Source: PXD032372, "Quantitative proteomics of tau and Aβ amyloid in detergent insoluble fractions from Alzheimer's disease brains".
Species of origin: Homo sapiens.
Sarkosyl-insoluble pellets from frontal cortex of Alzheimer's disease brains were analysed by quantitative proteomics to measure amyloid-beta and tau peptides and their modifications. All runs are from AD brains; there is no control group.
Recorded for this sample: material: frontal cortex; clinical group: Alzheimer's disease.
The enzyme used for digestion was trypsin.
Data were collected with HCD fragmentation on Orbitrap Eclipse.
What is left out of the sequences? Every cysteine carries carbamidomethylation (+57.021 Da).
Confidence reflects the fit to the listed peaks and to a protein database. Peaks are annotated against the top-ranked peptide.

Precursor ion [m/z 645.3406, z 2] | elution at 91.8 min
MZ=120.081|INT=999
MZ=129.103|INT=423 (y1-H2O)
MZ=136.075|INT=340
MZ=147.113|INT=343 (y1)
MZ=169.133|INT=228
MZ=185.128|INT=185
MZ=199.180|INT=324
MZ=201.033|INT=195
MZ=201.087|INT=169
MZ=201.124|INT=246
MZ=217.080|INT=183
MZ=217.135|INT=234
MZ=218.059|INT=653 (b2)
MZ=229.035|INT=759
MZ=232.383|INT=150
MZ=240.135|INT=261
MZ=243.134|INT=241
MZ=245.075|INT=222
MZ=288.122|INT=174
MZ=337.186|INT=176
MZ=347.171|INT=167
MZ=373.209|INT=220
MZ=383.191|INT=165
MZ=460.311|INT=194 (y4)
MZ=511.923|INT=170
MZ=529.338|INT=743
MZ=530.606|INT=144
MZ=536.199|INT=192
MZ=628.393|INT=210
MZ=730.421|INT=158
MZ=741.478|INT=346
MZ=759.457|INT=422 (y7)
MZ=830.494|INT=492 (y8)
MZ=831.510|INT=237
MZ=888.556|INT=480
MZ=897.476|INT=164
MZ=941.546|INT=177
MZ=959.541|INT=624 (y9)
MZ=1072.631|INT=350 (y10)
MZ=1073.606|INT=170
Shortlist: {"GCLEAGLESLLK": 0.99}
PTMs: only the fixed ones
Molecular formula: C55H96N14O19S
Backbone bonds with an ion: 6 of 11
From protein: F-box only protein 41 (FBXO41, Q8TF61)
Residues: 642-653
Species: Homo sapiens
Neutral mass: 1288.667 Da
Order not fixed by the main ion series: G1-C2, G6-E8, S9-L11